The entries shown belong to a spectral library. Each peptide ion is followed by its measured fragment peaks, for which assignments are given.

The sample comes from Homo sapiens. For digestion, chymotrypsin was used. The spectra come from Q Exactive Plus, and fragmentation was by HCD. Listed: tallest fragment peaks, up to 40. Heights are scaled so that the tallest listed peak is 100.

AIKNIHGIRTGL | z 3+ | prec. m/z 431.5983
(157.133, 100) <a2+>
(554.832, 98) <y10++>
(616.378, 89) <y6+>
(129.102, 76)
(753.436, 40) <y7+>
(110.071, 36) <immonium H>
(178.053, 35)
(210.025, 34)
(377.222, 24) <y7++>
(120.081, 21)
(490.785, 17) <y9++>
(546.321, 16) <y10-NH3++>
(132.102, 15) <y1+>
(185.128, 14) <b2+>
(866.521, 13) <y8+>
(136.075, 13)
(980.560, 12) <y9+>
(170.092, 12)
(228.134, 11) <int NI>
(498.292, 11)
(778.381, 11)
(381.227, 11)
(143.118, 10)
(251.150, 10) <int IH>
(220.028, 10)
(166.086, 10)
(226.118, 10)
(182.081, 10)
(611.377, 10) <y11++>
(160.043, 9)
(407.919, 9) <y11+++>
(200.139, 9) <int NI-CO>
(302.699, 9)
(159.076, 9) <int TG>
(356.229, 9) <int IKN>
(131.081, 8) <int TG-CO>
(608.276, 8)
(258.145, 8)
(871.495, 8)
(325.211, 7)
How sure: very high, 99%

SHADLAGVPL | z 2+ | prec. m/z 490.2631
(229.154, 100) <y2+>
(652.304, 18) <b7+>
(751.371, 12) <b8+>
(723.378, 7) <a8+>
(129.102, 6)
(120.081, 6)
(411.161, 6) <b4+>
(225.098, 6) <b2+>
(524.245, 5) <b5+>
(595.283, 4) <b6+>
(110.071, 4) <immonium H>
(185.164, 3)
(296.135, 3) <b3+>
(136.076, 3)
(634.294, 3) <b7-H2O+>
(638.287, 3)
(166.086, 3)
(733.361, 3) <b8-H2O+>
(147.076, 3)
(496.249, 3) <a5+>
(181.096, 2)
(234.123, 2)
(183.149, 2)
(324.130, 2) <int HAD>
(182.081, 2)
(218.113, 2)
(199.108, 2)
(624.312, 2) <a7+>
(598.364, 2)
(201.123, 2)
(130.050, 2)
(173.128, 1)
(165.055, 1)
(472.256, 1)
(102.055, 1)
(680.333, 1)
(943.511, 1)
(577.276, 1) <b6-H2O+>
(506.238, 1) <b5-H2O+>
(171.113, 1)
How sure: very high, 99%

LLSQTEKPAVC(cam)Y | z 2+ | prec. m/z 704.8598
(129.102, 100)
(210.025, 52)
(199.180, 49) <a2+>
(342.110, 38) <y2+>
(695.367, 31)
(1167.630, 31)
(263.139, 29)
(1068.557, 25)
(227.175, 25) <b2+>
(178.053, 22)
(1182.541, 22) <y10+>
(609.268, 21) <y5+>
(602.861, 21)
(110.071, 19)
(696.391, 18)
(955.476, 17)
(967.456, 16) <y8+>
(182.081, 16) <y1+>
(1280.708, 14)
(136.076, 14) <immonium Y>
(842.386, 13)
(205.097, 13)
(216.098, 12)
(841.445, 12)
(737.367, 12) <y6+>
(188.070, 12)
(133.043, 12) <immonium C(cam)>
(646.853, 11)
(101.071, 10) <immonium Q>
(120.081, 10)
(567.348, 9)
(523.827, 9)
(242.186, 9)
(156.076, 9)
(1183.560, 9)
(159.092, 9)
(324.102, 9) <y2-H2O+>
(686.860, 8)
(160.043, 8)
(593.861, 8)
How sure: very high, 99%

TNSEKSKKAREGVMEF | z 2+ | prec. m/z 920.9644
(658.369, 100)
(912.454, 98) <prec-NH3++>
(102.330, 63)
(911.955, 63) <prec-H2O++>
(838.423, 62) <b15++>
(1281.665, 50) <y11+>
(898.944, 40)
(102.386, 39)
(1066.532, 39) <y9+>
(938.435, 36) <y8+>
(813.420, 33) <y14++>
(129.102, 32)
(773.899, 31) <b14++>
(705.385, 27) <y12++>
(708.382, 27) <b13++>
(847.432, 22)
(903.475, 22) <b8+>
(1194.620, 19) <y10+>
(647.301, 17) <b6+>
(775.393, 16) <b7+>
(414.164, 15) <b4-H2O+>
(216.099, 15) <b2+>
(963.563, 15)
(769.906, 15) <y13++>
(592.826, 13)
(867.407, 13) <y7+>
(102.323, 12)
(432.170, 11) <b4+>
(903.950, 11)
(277.119, 11) <y2-H2O+>
(870.444, 10) <y15++>
(1409.767, 10) <y12+>
(649.863, 10)
(875.934, 10)
(303.130, 9) <b3+>
(974.528, 9) <b9+>
(622.851, 9)
(829.914, 9) <b15-NH3++>
(210.026, 8)
(261.091, 8) <int ME>
How sure: very high, 99%